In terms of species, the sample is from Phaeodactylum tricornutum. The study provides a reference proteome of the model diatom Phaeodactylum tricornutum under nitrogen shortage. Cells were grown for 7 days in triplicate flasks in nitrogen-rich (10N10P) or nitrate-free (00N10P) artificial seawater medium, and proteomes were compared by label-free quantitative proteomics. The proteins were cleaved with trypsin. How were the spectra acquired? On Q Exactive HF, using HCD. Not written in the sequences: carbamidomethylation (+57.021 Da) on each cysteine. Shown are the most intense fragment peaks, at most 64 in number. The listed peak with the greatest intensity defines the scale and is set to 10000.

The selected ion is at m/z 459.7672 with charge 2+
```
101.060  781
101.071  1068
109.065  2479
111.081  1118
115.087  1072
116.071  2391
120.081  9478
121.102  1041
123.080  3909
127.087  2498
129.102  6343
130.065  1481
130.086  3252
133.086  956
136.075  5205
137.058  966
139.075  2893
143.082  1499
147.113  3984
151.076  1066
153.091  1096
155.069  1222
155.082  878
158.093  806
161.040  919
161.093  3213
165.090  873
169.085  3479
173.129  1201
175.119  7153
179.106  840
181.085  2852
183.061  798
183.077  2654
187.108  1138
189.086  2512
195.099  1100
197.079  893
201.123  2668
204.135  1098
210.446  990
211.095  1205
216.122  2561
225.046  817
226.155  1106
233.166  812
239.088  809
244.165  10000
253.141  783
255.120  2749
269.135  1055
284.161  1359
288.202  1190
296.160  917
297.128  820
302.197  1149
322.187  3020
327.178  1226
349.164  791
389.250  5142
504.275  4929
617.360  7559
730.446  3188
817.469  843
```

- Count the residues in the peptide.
  Peptide length = 8 residues.

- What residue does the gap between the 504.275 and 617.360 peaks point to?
  That is a gap of 113.085, so it matches leucine or isoleucine (L/I) (residue mass 113.084).

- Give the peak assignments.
  y1 175.119 | y2 288.202 | y3 389.250 | y4 504.275 | y5 617.360 | y6 730.446 | y7 817.469 | b2 189.086 | y1-NH3 158.093 | b3-H2O 284.161 | a2 161.093

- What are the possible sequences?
  TSLLDTIR
Match probability: 99%